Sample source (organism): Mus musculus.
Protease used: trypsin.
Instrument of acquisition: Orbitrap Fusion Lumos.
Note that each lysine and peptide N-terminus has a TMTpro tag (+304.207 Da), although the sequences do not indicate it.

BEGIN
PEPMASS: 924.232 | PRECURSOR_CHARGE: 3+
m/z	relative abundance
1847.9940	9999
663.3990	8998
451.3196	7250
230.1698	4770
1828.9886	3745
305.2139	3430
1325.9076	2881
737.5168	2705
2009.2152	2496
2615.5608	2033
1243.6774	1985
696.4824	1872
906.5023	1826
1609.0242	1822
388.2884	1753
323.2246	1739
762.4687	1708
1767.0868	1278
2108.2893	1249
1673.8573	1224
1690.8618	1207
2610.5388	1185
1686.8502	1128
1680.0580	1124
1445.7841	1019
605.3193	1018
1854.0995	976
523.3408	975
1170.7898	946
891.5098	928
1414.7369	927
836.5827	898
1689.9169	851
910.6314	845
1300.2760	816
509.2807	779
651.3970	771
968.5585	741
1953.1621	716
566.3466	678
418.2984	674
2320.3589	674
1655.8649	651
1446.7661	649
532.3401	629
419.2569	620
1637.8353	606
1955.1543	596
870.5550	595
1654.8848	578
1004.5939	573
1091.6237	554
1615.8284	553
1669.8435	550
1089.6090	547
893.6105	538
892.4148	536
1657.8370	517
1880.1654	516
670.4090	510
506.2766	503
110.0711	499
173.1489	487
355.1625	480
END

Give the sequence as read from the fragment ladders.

A neutral mass of 2769.674 Da follows from the precursor at m/z 924.232 with charge 3+.

y ions read from the C-terminal end; the starting point is water plus a proton (19.018):
y1 451.3196: +432.3018 = K(+304.21)
y2 566.3466: +115.0270 = D
y3 663.3990: +97.0524 = P
y4 762.4687: +99.0697 = V
y5 891.5098: +129.0411 = E
y6 1004.5939: +113.0841 = L/I
y7 1091.6237: +87.0298 = S
y ion 1445.7841: +354.1604 = a gap (residues unknown)
Delta (MH+ - last y): 1324.90 = a gap (residues unknown)

b series from the N-terminal end, starting value H+ (1.007):
b1 737.5168: +736.5095 = K(+304.21) with the terminal +304.21
b2 836.5827: +99.0659 = V
b3 893.6105: +57.0278 = G
b4 1325.9076: +432.2971 = K(+304.21)
b ion 1609.0242: +283.1166 = possibly P + W
b ion 1680.0580: +71.0338 = A
b ion 1767.0868: +87.0288 = S
b ion 1880.1654: +113.0786 = L/I
b ion 2009.2152: +129.0498 = E
b ion 2108.2893: +99.0741 = V
b ion 2320.3589: +212.0696 = possibly D + P
Last b -> MH+ - H2O (whole peptide): 432.31 = K(+304.21)

The steps fix KVGK{283.1166}ASLEVPDK, where a mass stands for residues that they leave open. L is written for L/I.

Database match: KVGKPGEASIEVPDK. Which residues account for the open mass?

283.1166 Da is PGE, whose residues add up to 283.117.
Calculated mass 2769.675 Da; observed 2769.674 Da.

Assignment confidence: 99%
Annotation: 451.3196 is y1; 566.3466 is y2; 663.3990 is y3; 762.4687 is y4; 891.5098 is y5; 1004.5939 is y6; 1091.6237 is y7; 1445.7841 is y11; 737.5168 is b1; 836.5827 is b2; 893.6105 is b3; 1325.9076 is b4; 1609.0242 is b7; 1680.0580 is b8; 1767.0868 is b9; 1880.1654 is b10; 2009.2152 is b11; 2108.2893 is b12; 2320.3589 is b14; 355.1625 is int PGEA; 305.2139 is intact tag